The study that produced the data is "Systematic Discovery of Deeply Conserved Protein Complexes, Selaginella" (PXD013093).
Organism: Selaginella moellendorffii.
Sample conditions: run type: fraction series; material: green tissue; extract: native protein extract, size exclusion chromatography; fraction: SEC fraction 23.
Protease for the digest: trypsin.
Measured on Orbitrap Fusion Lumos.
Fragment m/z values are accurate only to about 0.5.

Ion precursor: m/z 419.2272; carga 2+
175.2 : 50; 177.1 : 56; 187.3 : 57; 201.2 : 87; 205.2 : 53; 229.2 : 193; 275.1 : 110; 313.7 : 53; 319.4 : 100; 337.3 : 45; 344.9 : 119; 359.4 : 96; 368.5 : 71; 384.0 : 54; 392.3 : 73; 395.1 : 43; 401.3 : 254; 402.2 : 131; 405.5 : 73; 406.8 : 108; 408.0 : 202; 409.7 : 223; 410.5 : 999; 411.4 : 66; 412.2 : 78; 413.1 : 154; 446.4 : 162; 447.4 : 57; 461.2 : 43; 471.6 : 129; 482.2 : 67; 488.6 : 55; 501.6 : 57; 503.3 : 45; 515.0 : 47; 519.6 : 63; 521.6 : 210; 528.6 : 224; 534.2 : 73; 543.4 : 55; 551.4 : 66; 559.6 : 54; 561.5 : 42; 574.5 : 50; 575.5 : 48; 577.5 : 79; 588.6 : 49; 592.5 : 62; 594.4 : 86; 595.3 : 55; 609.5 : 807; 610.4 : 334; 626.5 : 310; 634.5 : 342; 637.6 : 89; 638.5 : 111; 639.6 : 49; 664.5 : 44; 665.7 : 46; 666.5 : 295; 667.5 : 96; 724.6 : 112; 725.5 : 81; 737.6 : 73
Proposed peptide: LDYSLAR (confident)
PTMs: none | Formula: C37H60N10O12 | Theoretical neutral mass: 836.4392 Da | Mass error: +0.8 ppm | Share of listed intensity explained: 37% | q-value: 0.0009
Fragment matches: y1 (175.2) | a2 (201.2) | b2 (229.2) | y3 (359.4) | b3 (392.3) | p-H2O++ (410.5) | y4 (446.4) | y4 isotope (447.4) | b4-H2O (461.2) | b5-H2O (574.5) | y5 (609.5) | y5 isotope (610.4) | y6 (724.6)